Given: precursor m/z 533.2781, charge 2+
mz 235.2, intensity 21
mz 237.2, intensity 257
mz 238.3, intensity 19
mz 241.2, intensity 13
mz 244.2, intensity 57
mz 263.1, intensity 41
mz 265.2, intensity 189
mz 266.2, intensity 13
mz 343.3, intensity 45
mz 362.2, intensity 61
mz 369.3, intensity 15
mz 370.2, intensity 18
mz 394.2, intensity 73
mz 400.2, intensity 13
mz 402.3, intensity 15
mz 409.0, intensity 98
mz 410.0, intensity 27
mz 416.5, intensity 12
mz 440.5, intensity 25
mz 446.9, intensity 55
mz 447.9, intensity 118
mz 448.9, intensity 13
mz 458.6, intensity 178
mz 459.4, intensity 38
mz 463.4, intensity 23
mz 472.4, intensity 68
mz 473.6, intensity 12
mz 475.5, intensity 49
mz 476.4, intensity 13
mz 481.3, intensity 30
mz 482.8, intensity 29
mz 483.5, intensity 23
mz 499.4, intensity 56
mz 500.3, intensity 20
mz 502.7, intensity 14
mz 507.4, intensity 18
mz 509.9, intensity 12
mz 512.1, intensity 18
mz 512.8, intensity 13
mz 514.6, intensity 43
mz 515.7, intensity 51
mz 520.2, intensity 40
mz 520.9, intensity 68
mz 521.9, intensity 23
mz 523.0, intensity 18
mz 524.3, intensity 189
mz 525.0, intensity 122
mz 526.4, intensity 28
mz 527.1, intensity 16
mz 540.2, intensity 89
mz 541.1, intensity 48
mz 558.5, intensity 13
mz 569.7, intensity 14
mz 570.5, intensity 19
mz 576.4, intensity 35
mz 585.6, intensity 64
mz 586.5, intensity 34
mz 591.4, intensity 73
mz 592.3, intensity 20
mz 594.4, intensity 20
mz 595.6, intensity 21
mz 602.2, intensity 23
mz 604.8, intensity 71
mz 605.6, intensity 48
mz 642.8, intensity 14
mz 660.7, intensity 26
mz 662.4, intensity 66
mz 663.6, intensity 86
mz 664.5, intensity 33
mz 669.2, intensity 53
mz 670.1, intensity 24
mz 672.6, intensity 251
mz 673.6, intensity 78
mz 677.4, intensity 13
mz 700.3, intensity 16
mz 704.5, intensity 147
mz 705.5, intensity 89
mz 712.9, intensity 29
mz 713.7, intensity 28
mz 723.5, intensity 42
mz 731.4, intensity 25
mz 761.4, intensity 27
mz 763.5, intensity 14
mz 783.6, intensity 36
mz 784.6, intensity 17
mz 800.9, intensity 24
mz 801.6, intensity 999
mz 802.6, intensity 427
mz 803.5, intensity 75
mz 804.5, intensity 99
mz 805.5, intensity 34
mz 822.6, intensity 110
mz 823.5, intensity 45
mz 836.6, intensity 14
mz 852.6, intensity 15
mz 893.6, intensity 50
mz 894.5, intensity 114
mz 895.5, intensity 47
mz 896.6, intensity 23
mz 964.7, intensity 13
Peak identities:
mz,ion
244.2,y2
343.3,y3
472.4,y4
585.6,y5
672.6,y6
801.6,y7
265.2,b2
394.2,b3
481.3,b4
594.4,b5
723.5,b6
822.6,b7
783.6,y7-H2O
576.4,b5-H2O
804.5,b7-H2O
237.2,a2
524.3,p-H2O^2
473.6,y4 13C
673.6,y6 13C
802.6,y7 13C
805.5,b7-H2O 13C
823.5,b7 13C
Putative peptide: TYESIEVPK
Confidence: 99%
Other possibilities: nothing close
Molecular formula: C48H76N10O17
Matched intensity: 51%
Cleavages seen: 6 of 8
Protein match: Uncharacterized protein (SELMODRAFT_233415, D8S8T4)
Species: Selaginella moellendorffii
Measured neutral mass: 1064.542 Da
Order taken from the database: T1-Y2, P8-K9

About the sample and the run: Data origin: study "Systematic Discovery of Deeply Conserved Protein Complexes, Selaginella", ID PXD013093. Organism of origin: Selaginella moellendorffii. Experimental condition: run type: fraction series; material: green tissue; extract: native protein extract, size exclusion chromatography; fraction: SEC fraction 03. The digesting enzyme was trypsin. Spectra from Orbitrap Fusion Lumos. Low-resolution MS/MS; allow 0.5 m/z on fragment masses.